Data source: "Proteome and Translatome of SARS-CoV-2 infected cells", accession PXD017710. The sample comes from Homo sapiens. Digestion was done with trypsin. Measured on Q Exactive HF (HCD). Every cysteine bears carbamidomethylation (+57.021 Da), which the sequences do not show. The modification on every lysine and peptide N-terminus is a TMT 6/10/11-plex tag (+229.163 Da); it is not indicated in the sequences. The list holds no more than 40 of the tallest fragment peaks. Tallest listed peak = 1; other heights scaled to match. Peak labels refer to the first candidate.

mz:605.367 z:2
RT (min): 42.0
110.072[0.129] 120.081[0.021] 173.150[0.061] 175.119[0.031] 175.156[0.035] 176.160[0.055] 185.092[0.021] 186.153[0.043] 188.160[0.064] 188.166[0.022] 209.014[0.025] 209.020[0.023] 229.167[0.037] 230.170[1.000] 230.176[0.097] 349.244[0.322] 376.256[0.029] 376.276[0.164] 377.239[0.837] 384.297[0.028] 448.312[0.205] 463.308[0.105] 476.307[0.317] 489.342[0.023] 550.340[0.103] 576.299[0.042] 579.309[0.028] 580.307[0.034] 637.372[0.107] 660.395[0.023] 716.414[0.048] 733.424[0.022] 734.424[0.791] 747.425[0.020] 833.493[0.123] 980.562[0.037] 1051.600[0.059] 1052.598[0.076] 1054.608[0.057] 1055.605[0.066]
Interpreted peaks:
376.276,y1+
734.424,y5+
833.493,y6+
377.239,b1+
476.307,b2+
716.414,y5-H2O+
349.244,a1+
448.312,a2+
120.081,F immonium
230.170,cleaved tag
Peptide candidates:
* FVVDSGK (45%)
* FVVDGSK (10%)
* something unlisted (45%)
Two adjacent residues could be the other way round.
Measured neutral mass: 1208.719 Da